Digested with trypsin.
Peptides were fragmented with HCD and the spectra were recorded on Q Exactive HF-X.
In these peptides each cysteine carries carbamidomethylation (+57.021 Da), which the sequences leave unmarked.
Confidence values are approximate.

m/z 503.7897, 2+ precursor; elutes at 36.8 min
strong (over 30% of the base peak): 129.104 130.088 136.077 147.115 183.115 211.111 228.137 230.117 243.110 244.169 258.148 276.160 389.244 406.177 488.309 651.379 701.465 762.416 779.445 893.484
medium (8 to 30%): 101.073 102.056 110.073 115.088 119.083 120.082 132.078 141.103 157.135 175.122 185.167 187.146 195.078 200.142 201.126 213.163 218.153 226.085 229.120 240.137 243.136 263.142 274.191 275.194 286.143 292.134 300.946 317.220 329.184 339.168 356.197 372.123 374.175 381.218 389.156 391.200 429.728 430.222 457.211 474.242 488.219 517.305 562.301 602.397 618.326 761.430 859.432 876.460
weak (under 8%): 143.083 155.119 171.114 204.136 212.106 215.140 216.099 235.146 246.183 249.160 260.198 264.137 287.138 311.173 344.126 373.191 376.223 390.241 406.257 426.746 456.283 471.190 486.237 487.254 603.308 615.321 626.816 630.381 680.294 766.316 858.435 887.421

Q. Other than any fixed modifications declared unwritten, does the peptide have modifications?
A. No, none.

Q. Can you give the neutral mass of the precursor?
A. The neutral mass is 1005.565 Da, from (m/z − 1.00728) × 2.

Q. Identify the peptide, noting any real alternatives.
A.
#1 INQYVLEK (0.99)

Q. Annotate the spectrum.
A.
893.48 y(7)
389.24 y(3)
147.12 y(1)
129.10 y(1)-18
651.38 y(5)
488.31 y(4)
228.14 b(2)
779.45 y(6)
136.08 Y immonium
276.16 y(2)
762.42 y(6)-17
243.11 NQ internal
211.11 b(2)-17
258.15 y(2)-18
406.18 NQY internal
130.09 y(1)-17
876.46 y(7)-17
200.14 a(2)
292.13 QY internal
101.07 Q immonium
213.16 VL internal
391.20 QYV internal
185.17 VL-28 internal
761.43 y(6)-18
356.20 b(3)
381.22 y(6)-18^2
263.14 YV internal
243.14 LE internal
339.17 b(3)-17
618.33 b(5)
102.06 E immonium
264.14 QY-28 internal
215.14 LE-28 internal
235.15 YV-28 internal

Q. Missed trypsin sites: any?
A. There are none.

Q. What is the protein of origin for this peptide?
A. Aminotransferase (RAK27_17660, A0AAW9K716, Carnobacterium maltaromaticum), residues 387 to 394.

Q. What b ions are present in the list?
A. b2, b3 and b5.

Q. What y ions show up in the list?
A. y1, y2, y3, y4, y5, y6 and y7.